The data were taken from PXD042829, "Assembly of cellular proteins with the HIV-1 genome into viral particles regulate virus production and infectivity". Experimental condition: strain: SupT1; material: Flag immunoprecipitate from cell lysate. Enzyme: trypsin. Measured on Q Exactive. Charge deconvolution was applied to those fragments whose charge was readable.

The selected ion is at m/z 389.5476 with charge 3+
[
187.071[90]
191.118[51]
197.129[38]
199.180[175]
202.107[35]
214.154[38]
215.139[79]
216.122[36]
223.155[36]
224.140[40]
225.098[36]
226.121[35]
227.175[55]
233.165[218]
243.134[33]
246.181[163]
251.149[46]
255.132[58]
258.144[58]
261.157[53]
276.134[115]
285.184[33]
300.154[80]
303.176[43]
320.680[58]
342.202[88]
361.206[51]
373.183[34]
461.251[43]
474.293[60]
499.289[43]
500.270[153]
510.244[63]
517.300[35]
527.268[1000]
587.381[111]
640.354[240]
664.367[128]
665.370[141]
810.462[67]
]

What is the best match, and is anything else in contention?
LEGLVHSQGAR (confidence 0.95)

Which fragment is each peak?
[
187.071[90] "?"
191.118[51] "?"
197.129[38] "?"
199.180[175] "?"
202.107[35] "?"
214.154[38] "?"
215.139[79] "a2"
216.122[36] "y4^2+"
223.155[36] "?"
224.140[40] "?"
225.098[36] "?"
226.121[35] "?"
227.175[55] "?"
233.165[218] "?"
243.134[33] "b2"
246.181[163] "?"
251.149[46] "?"
255.132[58] "?"
258.144[58] "?"
261.157[53] "?"
276.134[115] "?"
285.184[33] "?"
300.154[80] "b3"
303.176[43] "y3"
320.680[58] "?"
342.202[88] "?"
361.206[51] "?"
373.183[34] "?"
461.251[43] "b9^2+"
474.293[60] "?"
499.289[43] "?"
500.270[153] "?"
510.244[63] "?"
517.300[35] "?"
527.268[1000] "y10^2+"
587.381[111] "?"
640.354[240] "?"
664.367[128] "?"
665.370[141] "?"
810.462[67] "?"
]

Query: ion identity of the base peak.
Peak m/z 527.268 -> y10^2+: the last 10 residues (EGLVHSQGAR), charge 2+.